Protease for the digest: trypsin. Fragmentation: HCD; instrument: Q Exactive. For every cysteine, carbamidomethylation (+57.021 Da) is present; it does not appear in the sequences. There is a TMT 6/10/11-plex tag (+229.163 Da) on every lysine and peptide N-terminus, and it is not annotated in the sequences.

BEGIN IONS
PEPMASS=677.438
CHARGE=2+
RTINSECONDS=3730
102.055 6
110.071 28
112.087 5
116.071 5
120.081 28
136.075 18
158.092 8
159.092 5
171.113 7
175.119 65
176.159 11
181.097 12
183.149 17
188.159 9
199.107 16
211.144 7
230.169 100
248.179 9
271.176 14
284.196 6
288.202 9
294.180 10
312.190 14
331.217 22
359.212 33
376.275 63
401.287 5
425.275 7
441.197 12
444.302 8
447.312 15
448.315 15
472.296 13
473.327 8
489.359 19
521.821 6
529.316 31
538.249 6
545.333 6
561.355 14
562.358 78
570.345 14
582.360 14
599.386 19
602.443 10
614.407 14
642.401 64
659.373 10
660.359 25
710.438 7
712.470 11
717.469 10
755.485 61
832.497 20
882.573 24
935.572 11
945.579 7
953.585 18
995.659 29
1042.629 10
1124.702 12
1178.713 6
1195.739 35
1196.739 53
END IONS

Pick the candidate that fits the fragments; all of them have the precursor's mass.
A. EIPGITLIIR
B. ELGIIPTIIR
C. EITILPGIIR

The answer is B, ELGIIPTIIR. The number of matched b and y ions is 8 for A, 13 for B and 8 for C.

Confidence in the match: 99%
Annotation: 175.12: y1, 288.20: y2, 401.29: y3, 599.39: y5, 712.47: y6, 882.57: y8, 995.66: y9, 359.21: b1, 472.30: b2, 529.32: b3, 642.40: b4, 755.49: b5, 953.59: b7, 158.09: y1-NH3, 271.18: y2-NH3, 582.36: y5-NH3, 935.57: b7-H2O, 331.22: a1, 444.30: a2, 614.41: a4, 284.20: internal LGI, 294.18: internal IPT-H2O, 312.19: internal IPT, 425.28: internal IIPT, 102.06: immonium E, 112.09: immonium R-NH3, 230.17: cleaved tag